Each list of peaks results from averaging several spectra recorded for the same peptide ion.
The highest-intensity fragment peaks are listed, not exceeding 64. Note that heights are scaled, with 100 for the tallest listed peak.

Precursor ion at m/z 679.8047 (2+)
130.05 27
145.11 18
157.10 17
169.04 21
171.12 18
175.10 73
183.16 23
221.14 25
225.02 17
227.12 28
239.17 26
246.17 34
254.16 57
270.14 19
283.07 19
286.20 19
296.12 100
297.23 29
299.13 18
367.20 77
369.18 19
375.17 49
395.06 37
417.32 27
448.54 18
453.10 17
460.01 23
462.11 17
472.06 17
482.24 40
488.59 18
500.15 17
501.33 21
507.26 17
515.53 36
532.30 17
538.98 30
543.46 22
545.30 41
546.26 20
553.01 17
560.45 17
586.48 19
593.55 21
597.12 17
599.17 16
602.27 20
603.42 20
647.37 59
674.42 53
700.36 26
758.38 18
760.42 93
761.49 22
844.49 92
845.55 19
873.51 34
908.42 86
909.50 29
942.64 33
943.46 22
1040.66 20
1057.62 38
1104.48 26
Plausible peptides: {"ALS(+79.97)VSM(+15.99)EGIEAR": "confident, 98%"}
Mods: phosphorylation on S3 and oxidation on M6
Molecular formula: C52H92N15O23PS
Theoretical neutral mass: 1357.5949 Da
What each peak is: 157.10 a2 or y1-18, 175.10 y1, 246.17 y2, 254.16 b3-98, 375.17 y3, 538.98 y10-98^2, 545.30 y5, 546.26 y5 iso1, 674.42 y6, 908.42 y8, 909.50 y8 iso1

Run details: Sample source (organism): Zea mays. Tandem mass spectra were obtained by HCD. Fragment tolerance: 0.5 m/z.